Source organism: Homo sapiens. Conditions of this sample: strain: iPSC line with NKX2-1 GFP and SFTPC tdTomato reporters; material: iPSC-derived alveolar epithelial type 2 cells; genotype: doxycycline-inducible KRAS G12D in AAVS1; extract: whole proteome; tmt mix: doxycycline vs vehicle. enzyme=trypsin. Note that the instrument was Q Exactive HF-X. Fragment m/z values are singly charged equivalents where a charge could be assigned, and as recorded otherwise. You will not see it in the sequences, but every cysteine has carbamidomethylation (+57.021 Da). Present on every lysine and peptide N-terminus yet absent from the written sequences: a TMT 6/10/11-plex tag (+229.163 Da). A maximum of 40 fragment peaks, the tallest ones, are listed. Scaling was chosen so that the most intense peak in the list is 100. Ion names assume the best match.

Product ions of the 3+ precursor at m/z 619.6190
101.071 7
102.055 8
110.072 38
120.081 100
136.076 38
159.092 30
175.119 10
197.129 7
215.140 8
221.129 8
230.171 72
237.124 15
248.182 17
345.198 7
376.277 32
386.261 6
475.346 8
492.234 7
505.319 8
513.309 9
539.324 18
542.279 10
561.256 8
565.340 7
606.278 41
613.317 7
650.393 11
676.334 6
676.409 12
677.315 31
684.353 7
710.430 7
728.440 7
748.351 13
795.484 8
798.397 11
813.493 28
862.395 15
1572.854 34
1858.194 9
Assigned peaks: y2 +FA at 237.124, b1 +D at 345.198, b2 +M[+15.9949] at 492.234, b3 +N at 606.278, b4 +A at 677.315, b5 +A at 748.351, b6 +N at 862.395, b3-CH4SO at 542.279, b4-CH4SO at 613.317, b5-CH4SO at 684.353, b6-CH4SO at 798.397, F immonium at 120.081, W immonium at 159.092, whole tag at 230.171
Shortlist:
1. DM[+15.9949]NAANVGWNNSTFA (0.99)
Chemical formula: C76[13C]4H118N21[15N]O27S
Calculated mass: 1855.8362 Da
Mass error: -0.6 ppm
Intensity explained: 50%
Bond coverage: 7 of 14
From protein: Macrophage migration inhibitory factor (MIF, P14174)
Protein positions: 101-115
Observed mass: 1855.835 Da